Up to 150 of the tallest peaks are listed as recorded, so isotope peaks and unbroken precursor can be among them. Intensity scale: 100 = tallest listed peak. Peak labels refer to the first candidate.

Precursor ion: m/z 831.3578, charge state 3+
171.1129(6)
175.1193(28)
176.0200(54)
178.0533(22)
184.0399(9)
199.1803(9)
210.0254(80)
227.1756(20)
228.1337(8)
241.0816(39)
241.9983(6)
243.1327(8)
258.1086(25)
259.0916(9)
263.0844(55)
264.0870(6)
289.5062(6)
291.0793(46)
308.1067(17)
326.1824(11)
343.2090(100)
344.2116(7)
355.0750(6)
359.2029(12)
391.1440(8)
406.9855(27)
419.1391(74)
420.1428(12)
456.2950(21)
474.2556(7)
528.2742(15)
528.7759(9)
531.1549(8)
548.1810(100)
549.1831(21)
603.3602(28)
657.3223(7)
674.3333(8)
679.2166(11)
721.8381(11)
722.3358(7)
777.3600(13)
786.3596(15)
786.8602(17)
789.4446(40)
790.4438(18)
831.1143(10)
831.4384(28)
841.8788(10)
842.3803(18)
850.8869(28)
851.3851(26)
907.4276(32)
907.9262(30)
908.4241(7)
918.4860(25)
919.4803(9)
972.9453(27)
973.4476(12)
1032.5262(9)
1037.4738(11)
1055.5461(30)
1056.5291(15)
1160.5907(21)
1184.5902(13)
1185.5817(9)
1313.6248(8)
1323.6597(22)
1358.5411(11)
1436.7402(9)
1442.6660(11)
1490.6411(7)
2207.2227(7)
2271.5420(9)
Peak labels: 175.1193 is y1, 241.0816 is int. EE-H2O, 243.1327 is int. LE, 258.1086 is int. QE, 259.0916 is int. EE, 263.0844 is a2, 264.0870 is a2 13C, 291.0793 is b2, 326.1824 is y3-NH3, 343.2090 is y3, 344.2116 is y3 13C, 391.1440 is a3, 419.1391 is b3, 420.1428 is b3 13C, 456.2950 is y4, 528.2742 is y8^2, 528.7759 is y8^2 13C, 531.1549 is b4-NH3, 548.1810 is b4, 549.1831 is b4 13C, 603.3602 is y5, 657.3223 is y10^2, 679.2166 is b5, 721.8381 is y11^2, 722.3358 is y11^2 13C, 777.3600 is y12-H2O^2, 786.3596 is y12^2, 786.8602 is y12^2 13C, 789.4446 is y6, 790.4438 is y6 13C, 841.8788 is y13-H2O^2, 842.3803 is y13-NH3^2, 850.8869 is y13^2, 851.3851 is y13^2 13C, 907.4276 is y14^2, 907.9262 is y14^2 13C, 908.4241 is y14^2 13C2, 918.4860 is y7, 972.9453 is y15^2, 973.4476 is y15^2 13C, 1037.4738 is y16^2, 1055.5461 is y8, 1184.5902 is y9, 1313.6248 is y10, 1442.6660 is y11
Sequence: C(pyrocam)FQEMLEEEEEHEWFIPAR
P(correct): 75%
Neutral mass: 2491.052 Da

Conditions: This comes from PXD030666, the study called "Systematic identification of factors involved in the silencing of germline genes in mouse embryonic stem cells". Sample: Mus musculus. Sample conditions: material: embryonic stem cells; genotype: Usp7 knockout; treatment: anti-USP7 immunoprecipitation; extract: USP7 immunoprecipitate. Enzyme used for proteolysis: trypsin. Spectra were acquired on Q Exactive Plus.